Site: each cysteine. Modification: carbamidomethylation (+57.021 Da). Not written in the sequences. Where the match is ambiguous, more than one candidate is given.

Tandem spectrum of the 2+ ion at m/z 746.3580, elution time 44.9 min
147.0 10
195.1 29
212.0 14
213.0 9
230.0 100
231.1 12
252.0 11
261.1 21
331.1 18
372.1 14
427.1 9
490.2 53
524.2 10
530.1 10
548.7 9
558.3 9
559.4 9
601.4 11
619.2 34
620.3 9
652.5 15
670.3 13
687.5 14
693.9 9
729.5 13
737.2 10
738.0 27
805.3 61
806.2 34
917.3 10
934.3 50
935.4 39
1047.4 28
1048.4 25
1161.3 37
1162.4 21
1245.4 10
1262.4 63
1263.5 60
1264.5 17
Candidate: TQTNLEWETQNK, probability 0.99
Mass error: +0.9 ppm
Share of listed intensity explained: 73%
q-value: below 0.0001
Stretches of unproven order: T1-Q2, T9-Q10
Ion assignments:
147.0: y1
212.0: b2-H2O
230.0: b2
261.1: y2
331.1: b3
372.1: y3-NH3
427.1: b4-H2O
490.2: y4
524.2: y8^2
558.3: b5
619.2: y5
620.3: y5 isotope
670.3: b6-NH3
737.2: precursor-H2O^2
805.3: y6
806.2: y6 isotope
917.3: y7-NH3
934.3: y7
1047.4: y8
1161.3: y9
1162.4: y9 isotope
1245.4: y10-NH3
1262.4: y10
1263.5: y10 isotope

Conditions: The analysed material came from Filifactor alocis. Recorded for this sample: material: cells; medium: fastidious anaerobe agar; time: 3 days; extract: tryptic digest (PreOmics iST). Proteins were cut into peptides with trypsin. Acquisition details: instrument Orbitrap Fusion, fragmentation HCD. Expect fragment mass errors of up to 0.5 m/z.